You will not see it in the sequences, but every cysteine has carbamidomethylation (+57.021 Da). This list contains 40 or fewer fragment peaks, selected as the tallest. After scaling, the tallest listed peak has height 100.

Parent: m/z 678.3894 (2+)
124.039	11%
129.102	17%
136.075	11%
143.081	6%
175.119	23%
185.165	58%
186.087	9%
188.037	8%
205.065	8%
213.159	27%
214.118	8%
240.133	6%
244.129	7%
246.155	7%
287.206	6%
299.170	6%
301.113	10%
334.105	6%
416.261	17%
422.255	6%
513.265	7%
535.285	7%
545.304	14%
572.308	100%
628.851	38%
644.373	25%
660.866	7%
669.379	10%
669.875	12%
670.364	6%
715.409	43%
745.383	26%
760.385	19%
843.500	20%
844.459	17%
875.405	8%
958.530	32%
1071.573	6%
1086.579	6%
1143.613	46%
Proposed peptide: VIGQDKAVEAVAR (confidence 0.90)
Modifications: none; Matched intensity: 75%; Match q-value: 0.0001; Measured neutral mass: 1354.764 Da; Residues the ladder does not order: A10-V11
Fragment matches:
* 175.119 = y1
* 185.165 = a2
* 186.087 = internal-GQ
* 213.159 = b2
* 244.129 = internal-DK
* 246.155 = y2
* 299.170 = internal-IGQ
* 301.113 = internal-GQD
* 416.261 = y4
* 422.255 = y8++
* 513.265 = b5
* 535.285 = y10-NH3++
* 545.304 = y5
* 572.308 = y11++
* 628.851 = y12++
* 644.373 = y6
* 669.379 = precursor-H2O++
* 669.875 = precursor-NH3++
* 715.409 = y7
* 843.500 = y8
* 958.530 = y9
* 1086.579 = y10
* 1143.613 = y11

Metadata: Proteolysis: trypsin.